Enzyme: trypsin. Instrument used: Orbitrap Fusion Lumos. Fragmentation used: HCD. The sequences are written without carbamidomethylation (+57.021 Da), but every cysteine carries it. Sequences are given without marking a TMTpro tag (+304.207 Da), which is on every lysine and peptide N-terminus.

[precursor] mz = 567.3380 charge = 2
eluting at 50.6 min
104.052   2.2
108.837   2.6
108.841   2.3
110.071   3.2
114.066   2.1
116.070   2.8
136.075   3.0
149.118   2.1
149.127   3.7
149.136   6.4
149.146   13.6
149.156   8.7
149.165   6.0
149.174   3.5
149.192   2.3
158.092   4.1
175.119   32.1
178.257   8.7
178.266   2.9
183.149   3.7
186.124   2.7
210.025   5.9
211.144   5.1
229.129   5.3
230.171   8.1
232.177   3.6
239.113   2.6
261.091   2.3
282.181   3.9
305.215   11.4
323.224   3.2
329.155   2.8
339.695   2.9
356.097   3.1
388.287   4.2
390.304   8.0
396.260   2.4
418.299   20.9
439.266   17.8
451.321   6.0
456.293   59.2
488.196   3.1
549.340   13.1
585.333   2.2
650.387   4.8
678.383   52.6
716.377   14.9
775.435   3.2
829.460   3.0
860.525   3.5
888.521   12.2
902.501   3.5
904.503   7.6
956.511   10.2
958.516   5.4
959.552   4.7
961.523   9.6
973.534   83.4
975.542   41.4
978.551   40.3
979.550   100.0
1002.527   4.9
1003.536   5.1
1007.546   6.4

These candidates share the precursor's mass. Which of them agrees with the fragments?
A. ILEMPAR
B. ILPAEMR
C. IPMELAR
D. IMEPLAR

D = IMEPLAR.

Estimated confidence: 99%
Fragment matches:
175.119  y(1)
456.293  y(4)
585.333  y(5)
716.377  y(6)
418.299  b(1)
549.340  b(2)
678.383  b(3)
775.435  b(4)
888.521  b(5)
959.552  b(6)
158.092  y(1)-NH3
229.129  y(2)-NH3
439.266  y(4)-NH3
390.304  a(1)
650.387  a(3)
860.525  a(5)
282.181  int(PLA)
104.052  immonium M
305.215  cleaved tag